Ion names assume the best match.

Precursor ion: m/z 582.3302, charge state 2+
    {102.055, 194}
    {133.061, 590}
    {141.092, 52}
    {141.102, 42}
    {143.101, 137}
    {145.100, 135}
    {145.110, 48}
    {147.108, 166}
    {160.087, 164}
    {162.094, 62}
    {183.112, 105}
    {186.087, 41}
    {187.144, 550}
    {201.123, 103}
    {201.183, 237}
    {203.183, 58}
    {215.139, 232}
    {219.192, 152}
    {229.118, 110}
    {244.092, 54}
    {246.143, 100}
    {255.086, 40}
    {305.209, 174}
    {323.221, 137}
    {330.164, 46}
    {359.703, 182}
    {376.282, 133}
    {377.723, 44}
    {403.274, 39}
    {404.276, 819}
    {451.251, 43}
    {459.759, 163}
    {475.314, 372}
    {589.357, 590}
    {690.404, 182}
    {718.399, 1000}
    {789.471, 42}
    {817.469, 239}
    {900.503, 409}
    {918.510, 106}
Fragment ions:
- y1, 133.06
- y2, 246.14
- b1, 404.28
- b2, 475.31
- b3, 589.36
- b4, 718.40
- b5, 817.47
- b6, 918.51
- y2-NH3, 229.12
- y3-NH3, 330.16
- b6-H2O, 900.50
- a1, 376.28
- a4, 690.40
- a5, 789.47
- VT-H2O internal, 183.11
- AN internal, 186.09
- TL-CO internal, 187.14
- VT internal, 201.12
- TL internal, 215.14
- NE internal, 244.09
- immonium E, 102.06
- tag ion, 305.21
Top hit: [iTRAQ8plex]-VANEVTLN - 99%
Theoretical neutral mass: 1162.6501 Da
Share of listed intensity explained: 77%
Bonds covered: 7 of 7
Protein match: Lumican (LUM, P51884)
Position in protein: 331-338
Taxon: Homo sapiens
Residues whose order the peaks leave open: none

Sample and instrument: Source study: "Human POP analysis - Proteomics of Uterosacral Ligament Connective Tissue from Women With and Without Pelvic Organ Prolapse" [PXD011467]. Sample origin: Homo sapiens. Experimental condition: material: uterosacral ligament connective tissue. Protein digestion was performed with trypsin. These spectra were measured on Q Exactive.